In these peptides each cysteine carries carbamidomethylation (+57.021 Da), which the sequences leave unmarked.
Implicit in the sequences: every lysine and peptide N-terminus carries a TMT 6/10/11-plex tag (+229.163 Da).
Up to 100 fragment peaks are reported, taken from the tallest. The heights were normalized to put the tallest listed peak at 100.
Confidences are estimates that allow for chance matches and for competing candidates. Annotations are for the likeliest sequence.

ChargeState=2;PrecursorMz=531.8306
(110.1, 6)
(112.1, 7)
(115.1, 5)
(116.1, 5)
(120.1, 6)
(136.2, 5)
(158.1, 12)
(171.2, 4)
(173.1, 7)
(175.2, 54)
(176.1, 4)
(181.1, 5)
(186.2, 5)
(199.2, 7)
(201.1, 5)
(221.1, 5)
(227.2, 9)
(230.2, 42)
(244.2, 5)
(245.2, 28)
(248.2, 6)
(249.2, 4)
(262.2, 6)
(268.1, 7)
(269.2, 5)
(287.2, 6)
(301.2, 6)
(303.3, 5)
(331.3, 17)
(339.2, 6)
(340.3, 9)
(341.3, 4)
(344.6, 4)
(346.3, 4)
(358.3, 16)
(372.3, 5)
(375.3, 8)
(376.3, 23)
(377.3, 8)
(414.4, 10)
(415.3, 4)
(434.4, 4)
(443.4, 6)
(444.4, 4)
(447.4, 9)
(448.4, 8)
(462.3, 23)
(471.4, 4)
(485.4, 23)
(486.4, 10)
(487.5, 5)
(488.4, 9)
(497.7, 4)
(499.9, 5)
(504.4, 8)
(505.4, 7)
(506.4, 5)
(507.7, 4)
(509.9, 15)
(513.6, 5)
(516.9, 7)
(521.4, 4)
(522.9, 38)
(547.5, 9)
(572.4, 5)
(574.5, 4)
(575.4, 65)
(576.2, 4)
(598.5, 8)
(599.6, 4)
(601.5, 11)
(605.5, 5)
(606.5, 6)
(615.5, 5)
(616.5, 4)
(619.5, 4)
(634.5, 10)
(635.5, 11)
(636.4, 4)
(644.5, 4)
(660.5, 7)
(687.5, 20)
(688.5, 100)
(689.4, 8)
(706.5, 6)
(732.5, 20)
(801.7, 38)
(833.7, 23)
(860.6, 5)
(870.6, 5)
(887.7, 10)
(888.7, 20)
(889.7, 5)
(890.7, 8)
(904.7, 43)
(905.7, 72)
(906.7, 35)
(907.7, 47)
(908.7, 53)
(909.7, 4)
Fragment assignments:
- y1-NH3, 158.1
- y1, 175.2
- y2-NH3, 245.2
- y2, 262.2
- a1, 303.3
- b1, 331.3
- y3-NH3, 358.3
- y3, 375.3
- a2, 434.4
- b2, 462.3
- y4-NH3, 471.4
- y4, 488.4
- prec-H2O^2+, 522.9
- a3, 547.5
- b3, 575.4
- b3 isotope, 576.2
- y5, 601.5
- a4, 660.5
- b4, 688.5
- b4 isotope, 689.4
- y6, 732.5
- b5, 801.7
- a6, 860.6
- b6-H2O, 870.6
- b6, 888.7
- b6 isotope, 889.7
Top candidate: TMLLLSR
Reliability: 99%
Other candidates: none close
Elemental formula: C44[13C]4H88N11[15N]O12S
Error: -0.3 ppm
Protein match: Double-stranded RNA-specific adenosine deaminase (ADAR, P55265)
Residues: 818-824
Neutral mass: 1061.647 Da
Stretches of unproven order: none

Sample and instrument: The sample originates from Homo sapiens. The sample was digested using trypsin. Instrument and fragmentation method: Orbitrap Fusion, HCD. The fragment scans are low resolution (about ±0.5 m/z).